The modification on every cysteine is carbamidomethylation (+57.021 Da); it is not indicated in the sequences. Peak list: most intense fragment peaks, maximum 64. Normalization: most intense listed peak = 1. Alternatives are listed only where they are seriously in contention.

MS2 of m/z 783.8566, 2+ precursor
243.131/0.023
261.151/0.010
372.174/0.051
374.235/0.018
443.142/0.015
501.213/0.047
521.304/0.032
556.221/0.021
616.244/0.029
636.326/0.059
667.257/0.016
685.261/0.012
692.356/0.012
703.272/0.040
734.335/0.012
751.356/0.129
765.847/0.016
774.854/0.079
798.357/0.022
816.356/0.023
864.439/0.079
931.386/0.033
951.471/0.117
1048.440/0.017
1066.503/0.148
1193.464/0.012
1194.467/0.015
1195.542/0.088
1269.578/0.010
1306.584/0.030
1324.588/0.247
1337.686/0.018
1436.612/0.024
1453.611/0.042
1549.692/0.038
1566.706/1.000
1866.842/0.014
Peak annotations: 1566.706 is precursor | 1324.588 is y11 | 1066.503 is y9 | 751.356 is y6 | 951.471 is y8 | 1195.542 is y10 | 864.439 is y7 | 774.854 is precursor-H2O²⁺ | 636.326 is y5 | 372.174 is b3 | 501.213 is b4 | 1453.611 is y12 | 703.272 is b6 | 931.386 is b8 | 521.304 is y4 | 1306.584 is b11 | 616.244 is b5 | 1436.612 is y12-NH3 | 243.131 is b2 | 816.356 is b7 | 798.357 is b7-H2O | 374.235 is y3 | 1194.467 is b10 13C | 1193.464 is b10 | 734.335 is y6-NH3 | 685.261 is b6-H2O | 261.151 is y2
Candidate: LEEEDSLDDFLNK
How sure: 0.99
Modified residues: none
Elemental formula: C67H103N15O28
Theoretical neutral mass: 1565.7097 Da
Precursor mass error: -7.0 ppm
Backbone bonds with an ion: 11 of 12
Source protein: glutamate--tRNA ligase (PDIGIT_LOCUS3067, A0A9W4XIS9)
Location: 631-643
Measured neutral mass: 1565.699 Da
Order not shown by the fragments: N12-K13

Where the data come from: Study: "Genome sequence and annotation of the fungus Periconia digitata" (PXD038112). In terms of species, the sample is from Periconia digitata. Conditions of this sample: strain: Y3 (CNCM I-4278); material: mycelium. The peptides result from digestion with trypsin. Instrument | timsTOF Pro.